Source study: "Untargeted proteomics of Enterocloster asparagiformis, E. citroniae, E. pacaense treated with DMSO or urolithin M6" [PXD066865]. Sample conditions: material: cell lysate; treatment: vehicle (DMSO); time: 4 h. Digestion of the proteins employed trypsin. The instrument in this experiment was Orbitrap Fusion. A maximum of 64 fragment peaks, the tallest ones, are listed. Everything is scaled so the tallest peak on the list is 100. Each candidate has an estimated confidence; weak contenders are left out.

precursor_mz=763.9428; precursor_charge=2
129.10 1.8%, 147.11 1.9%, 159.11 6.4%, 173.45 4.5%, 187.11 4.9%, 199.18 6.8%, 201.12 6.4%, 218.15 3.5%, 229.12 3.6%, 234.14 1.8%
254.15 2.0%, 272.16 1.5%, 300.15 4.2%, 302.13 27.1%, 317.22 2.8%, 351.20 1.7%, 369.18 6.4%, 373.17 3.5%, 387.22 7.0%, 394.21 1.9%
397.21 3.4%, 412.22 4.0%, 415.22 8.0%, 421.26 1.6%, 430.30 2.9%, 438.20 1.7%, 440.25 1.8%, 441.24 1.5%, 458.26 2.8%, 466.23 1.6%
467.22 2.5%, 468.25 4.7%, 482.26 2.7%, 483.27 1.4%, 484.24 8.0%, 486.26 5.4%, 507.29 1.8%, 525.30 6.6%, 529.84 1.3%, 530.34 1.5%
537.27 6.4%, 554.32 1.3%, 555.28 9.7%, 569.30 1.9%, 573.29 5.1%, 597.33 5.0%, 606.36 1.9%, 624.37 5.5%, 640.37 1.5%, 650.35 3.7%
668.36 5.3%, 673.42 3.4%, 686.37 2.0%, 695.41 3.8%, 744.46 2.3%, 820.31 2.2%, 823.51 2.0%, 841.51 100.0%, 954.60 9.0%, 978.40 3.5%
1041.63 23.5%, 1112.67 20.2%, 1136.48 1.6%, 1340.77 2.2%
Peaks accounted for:
147.11  y_1 +K
218.15  y_2 +A
317.22  y_3 +V
430.30  y_4 +I
673.42  y_7 +GSV
744.46  y_8 +A
841.51  y_9 +P
421.26  y_9++
954.60  y_10 +L
1041.63  y_11 +S
1112.67  y_12 +A
1340.77  y_14 +DI
187.11  b_2 +SV
302.13  b_3 +D
415.22  b_4 +I
486.26  b_5 +A
573.29  b_6 +S
686.37  b_7 +L
129.10  y_1-H2O
201.12  y_2-NH3
823.51  y_9-H2O
397.21  b_4-H2O
468.25  b_5-H2O
555.28  b_6-H2O
668.36  b_7-H2O
159.11  a_2
387.22  a_4
458.26  a_5
229.12  int. DI
254.15  int. IAS-H2O
272.16  int. IAS
300.15  int. DIA
412.22  int. PAGSV
525.30  int. PAGSVI
Ranked matches:
  SVDIASLPAGSVIVAK 99%
PTMs: none | Precursor error: -0.3 ppm | Explained intensity: 77% | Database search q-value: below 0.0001 | Protein: Phosphoenolpyruvate-protein phosphotransferase (ptsI, C0D234) | Location: 144-159 | Species: [Clostridium] asparagiforme | Precursor neutral mass: 1525.871 Da | Stretches of unproven order: S1-V2, G10-V12